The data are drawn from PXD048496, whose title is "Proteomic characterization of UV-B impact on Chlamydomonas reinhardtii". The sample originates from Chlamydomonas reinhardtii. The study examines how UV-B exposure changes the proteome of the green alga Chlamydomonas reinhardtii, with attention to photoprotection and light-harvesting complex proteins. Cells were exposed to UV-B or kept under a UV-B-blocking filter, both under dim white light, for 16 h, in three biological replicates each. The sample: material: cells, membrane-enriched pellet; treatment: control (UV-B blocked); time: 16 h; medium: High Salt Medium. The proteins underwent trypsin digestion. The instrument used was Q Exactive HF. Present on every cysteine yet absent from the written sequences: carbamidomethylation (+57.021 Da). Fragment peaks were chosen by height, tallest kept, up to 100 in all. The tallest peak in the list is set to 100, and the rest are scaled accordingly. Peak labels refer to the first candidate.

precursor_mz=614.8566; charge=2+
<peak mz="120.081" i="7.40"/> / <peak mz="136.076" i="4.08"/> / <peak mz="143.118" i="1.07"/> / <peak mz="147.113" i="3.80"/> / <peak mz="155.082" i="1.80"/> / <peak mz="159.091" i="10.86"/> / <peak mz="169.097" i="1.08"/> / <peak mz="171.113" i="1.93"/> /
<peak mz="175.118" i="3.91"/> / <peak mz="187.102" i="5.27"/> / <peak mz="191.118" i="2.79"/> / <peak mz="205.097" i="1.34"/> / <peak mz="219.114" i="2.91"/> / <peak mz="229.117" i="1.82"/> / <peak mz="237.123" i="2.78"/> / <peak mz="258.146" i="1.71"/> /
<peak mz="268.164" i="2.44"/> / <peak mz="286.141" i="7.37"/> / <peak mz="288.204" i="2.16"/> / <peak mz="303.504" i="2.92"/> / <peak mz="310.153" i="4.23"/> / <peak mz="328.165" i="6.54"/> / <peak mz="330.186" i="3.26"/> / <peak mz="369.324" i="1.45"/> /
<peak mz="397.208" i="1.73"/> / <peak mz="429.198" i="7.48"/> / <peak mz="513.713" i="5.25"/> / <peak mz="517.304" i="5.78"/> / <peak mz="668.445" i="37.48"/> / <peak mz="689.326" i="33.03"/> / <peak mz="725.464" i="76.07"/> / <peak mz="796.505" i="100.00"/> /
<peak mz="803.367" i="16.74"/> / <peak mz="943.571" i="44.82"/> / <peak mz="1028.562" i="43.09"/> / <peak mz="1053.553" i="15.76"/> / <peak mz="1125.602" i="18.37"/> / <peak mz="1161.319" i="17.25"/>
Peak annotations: 175.12 (y1 +R), 288.20 (y2 +L), 668.45 (y6), 725.46 (y7 +G), 796.51 (y8 +A), 943.57 (y9 +F), 286.14 (b3 +VDA), 258.15 (a3), 143.12 (int GL-CO), 155.08 (int GP), 171.11 (int GL), 191.12 (int AF-CO), 219.11 (int AF), 268.16 (int PGL), 120.08 (F immonium)
Match: VDAFAGPGLLLR
Posterior probability: 99%
Modified residues: none; Elemental formula: C57H93N15O15; Calculated monoisotopic mass: 1227.6976 Da; Share of listed intensity explained: 58%; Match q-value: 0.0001; Source protein: S1 motif domain-containing protein (CHLRE_10g428750v5, A0A2K3D9Q2); Residues: 443-454; Taxon: Chlamydomonas reinhardtii; Order not shown by the fragments: V1-A3, P7-L10